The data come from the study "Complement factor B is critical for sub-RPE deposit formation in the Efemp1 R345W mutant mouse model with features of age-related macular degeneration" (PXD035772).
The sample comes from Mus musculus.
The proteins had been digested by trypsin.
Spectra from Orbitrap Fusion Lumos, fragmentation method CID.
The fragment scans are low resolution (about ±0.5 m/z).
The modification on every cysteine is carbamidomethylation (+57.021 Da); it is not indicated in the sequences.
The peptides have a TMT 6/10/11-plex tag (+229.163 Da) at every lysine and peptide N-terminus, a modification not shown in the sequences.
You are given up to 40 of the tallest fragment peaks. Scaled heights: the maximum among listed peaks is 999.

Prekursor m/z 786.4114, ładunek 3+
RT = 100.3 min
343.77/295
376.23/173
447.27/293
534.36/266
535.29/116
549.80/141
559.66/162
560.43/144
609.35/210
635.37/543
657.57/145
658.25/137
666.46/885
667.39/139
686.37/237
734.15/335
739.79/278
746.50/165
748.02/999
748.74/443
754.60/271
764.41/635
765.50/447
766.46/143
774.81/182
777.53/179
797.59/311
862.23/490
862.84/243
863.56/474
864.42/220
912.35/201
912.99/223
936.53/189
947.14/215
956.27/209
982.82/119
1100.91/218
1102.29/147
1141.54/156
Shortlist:
- NRADQW(+3.99)NVNYVETSAK (very likely, 85%)
Elemental formula: C96[13C]8H163N27[15N]2O33 | Error: -2.3 ppm | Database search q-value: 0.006 | From protein: Ras-related protein Ral-A (Rala, P63321) | Location: 144-159 | Neutral mass: 2356.212 Da | Order not shown by the fragments: N1-D4, Q5-V8
Marked peaks:
343.77/295 = b4++
376.23/173 = y1+
447.27/293 = y2+
534.36/266 = y3+
535.29/116 = y3+ isotope
549.80/141 = unassigned
559.66/162 = unassigned
560.43/144 = unassigned
609.35/210 = b8++
635.37/543 = y4+
657.57/145 = unassigned
658.25/137 = unassigned
666.46/885 = b9++
667.39/139 = unassigned
686.37/237 = b4+
734.15/335 = unassigned
739.79/278 = unassigned
746.50/165 = y5-H2O+
748.02/999 = b10++
748.74/443 = unassigned
754.60/271 = unassigned
764.41/635 = y5+
765.50/447 = unassigned
766.46/143 = unassigned
774.81/182 = unassigned
777.53/179 = unassigned
797.59/311 = b11++
862.23/490 = b12++
862.84/243 = unassigned
863.56/474 = y6+
864.42/220 = y6+ isotope
912.35/201 = b13++
912.99/223 = unassigned
936.53/189 = unassigned
947.14/215 = b14-H2O++
956.27/209 = b14++
982.82/119 = unassigned
1100.91/218 = unassigned
1102.29/147 = unassigned
1141.54/156 = unassigned